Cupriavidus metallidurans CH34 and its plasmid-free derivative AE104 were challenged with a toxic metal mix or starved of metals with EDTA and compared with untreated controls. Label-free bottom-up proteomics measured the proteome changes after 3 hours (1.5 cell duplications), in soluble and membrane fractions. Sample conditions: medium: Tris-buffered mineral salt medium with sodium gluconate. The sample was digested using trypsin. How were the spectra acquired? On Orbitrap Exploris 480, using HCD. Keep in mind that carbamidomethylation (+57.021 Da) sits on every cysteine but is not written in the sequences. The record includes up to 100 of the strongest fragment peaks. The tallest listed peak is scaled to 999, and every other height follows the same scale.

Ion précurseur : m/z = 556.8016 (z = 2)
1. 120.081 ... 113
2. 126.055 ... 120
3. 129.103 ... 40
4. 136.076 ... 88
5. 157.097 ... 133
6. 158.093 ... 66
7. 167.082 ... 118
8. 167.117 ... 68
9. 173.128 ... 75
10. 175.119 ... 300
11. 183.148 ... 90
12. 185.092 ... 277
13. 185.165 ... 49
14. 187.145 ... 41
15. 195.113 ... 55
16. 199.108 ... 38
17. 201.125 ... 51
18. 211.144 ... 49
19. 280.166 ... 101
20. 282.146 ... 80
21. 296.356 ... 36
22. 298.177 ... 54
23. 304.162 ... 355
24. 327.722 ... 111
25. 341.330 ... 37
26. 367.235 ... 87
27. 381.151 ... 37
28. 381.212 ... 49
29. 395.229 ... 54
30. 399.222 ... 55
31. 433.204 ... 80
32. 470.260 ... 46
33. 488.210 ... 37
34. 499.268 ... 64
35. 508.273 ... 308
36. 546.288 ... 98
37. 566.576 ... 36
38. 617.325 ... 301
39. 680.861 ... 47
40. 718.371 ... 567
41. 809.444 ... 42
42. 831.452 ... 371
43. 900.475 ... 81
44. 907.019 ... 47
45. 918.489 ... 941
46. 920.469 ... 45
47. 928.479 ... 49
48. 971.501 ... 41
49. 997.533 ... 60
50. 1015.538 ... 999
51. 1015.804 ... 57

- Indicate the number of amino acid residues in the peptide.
  Peptide length = 10 residues.

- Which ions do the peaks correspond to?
    157.10 int. PS-CO
  158.09 y1-NH3
  167.08 int. PS-H2O
  167.12 a2
  173.13 int. SL-CO
  175.12 y1
  185.09 int. PS
  195.11 b2
  201.13 int. SL
  280.17 int. PSL-H2O
  282.15 b3
  298.18 int. PSL
  304.16 y2
  367.24 a4
  395.23 b4
  399.22 int. PSLT
  433.20 y3
  470.26 int. PSLTA
  499.27 y9-H2O 2+
  508.27 y9 2+
  546.29 y4
  617.33 y5
  718.37 y6
  809.44 b8
  831.45 y7
  900.48 y8-H2O
  918.49 y8
  920.47 b9-H2O
  997.53 y9-H2O
  1015.54 y9

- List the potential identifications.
  PPSLTALEER, probability 0.99

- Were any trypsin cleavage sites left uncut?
  No missed sites.